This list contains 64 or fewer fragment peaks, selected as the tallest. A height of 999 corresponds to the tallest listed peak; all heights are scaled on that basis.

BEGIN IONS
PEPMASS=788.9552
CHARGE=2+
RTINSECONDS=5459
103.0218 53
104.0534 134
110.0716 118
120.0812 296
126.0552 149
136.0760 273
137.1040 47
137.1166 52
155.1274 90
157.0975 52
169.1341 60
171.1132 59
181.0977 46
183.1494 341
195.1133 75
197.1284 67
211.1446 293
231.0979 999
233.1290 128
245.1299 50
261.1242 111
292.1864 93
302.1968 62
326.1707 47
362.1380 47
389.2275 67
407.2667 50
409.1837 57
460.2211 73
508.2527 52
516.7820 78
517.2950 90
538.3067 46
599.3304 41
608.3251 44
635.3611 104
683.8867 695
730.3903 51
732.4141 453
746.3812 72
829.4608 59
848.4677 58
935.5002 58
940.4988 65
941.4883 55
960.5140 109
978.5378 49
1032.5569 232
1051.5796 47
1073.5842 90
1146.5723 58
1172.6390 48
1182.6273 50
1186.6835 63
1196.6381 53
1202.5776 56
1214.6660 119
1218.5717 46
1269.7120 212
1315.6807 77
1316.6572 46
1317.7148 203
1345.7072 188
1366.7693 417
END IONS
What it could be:
1. IPPPVIMVQNVSFK[Label:13C(6)15N(2)] [99%]
Modifications: a heavy SILAC label on K14
Formula: C68[13C]6H121N15[15N]2O18S
Theoretical neutral mass: 1575.8938 Da
Precursor mass error: +1.3 ppm
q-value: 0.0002
Precursor neutral mass: 1575.896 Da
Stretches of unproven order: P4-V5, Q9-V11
Interpreted peaks: 104.0534 = imm(M), 120.0812 = imm(F), 137.1166 = y1-H2O, 155.1274 = y1, 169.1341 = internal PV-CO, 183.1494 = a2, 195.1133 = internal PP, 197.1284 = internal PV, 211.1446 = b2, 245.1299 = internal IM, 302.1968 = y2, 389.2275 = y3, 407.2667 = internal PPVI, 538.3067 = internal PPVIM, 635.3611 = y11^2, 683.8867 = y12^2, 730.3903 = y6, 732.4141 = y13^2, 829.4608 = y7, 960.5140 = y8, 1073.5842 = y9, 1269.7120 = y11, 1366.7693 = y12

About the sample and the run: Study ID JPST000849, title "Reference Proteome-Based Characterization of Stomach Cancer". Source organism: Homo sapiens. Sample conditions: strain: SNU-1; material: cells; health: stomach cancer; fraction: fraction 7. Digestion was done with trypsin. Data were collected with HCD fragmentation on Q Exactive.